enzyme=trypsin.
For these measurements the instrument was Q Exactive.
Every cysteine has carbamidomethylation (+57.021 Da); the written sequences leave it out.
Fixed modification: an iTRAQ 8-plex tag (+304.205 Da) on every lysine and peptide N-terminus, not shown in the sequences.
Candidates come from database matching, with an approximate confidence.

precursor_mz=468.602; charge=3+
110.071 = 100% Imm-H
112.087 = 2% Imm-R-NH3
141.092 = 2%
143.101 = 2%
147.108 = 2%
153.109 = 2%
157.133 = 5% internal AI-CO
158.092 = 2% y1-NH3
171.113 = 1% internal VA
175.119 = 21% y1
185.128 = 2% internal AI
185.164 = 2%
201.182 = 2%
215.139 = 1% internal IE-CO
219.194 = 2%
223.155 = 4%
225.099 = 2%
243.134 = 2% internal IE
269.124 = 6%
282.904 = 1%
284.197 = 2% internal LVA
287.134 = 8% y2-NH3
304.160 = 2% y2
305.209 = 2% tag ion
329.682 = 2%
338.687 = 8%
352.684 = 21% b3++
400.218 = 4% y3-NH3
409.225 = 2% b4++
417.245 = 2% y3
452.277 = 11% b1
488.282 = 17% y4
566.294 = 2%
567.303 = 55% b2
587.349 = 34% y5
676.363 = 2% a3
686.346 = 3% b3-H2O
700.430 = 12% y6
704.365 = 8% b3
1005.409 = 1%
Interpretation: FDHLVAIER (prob. 0.99)
Elemental formula: C57[13C]7H102N17[15N]O17 | Calculated mass: 1402.7876 Da | Share of listed intensity explained: 89% | Backbone bonds with an ion: 8 of 8 | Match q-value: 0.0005 | Order taken from the database: none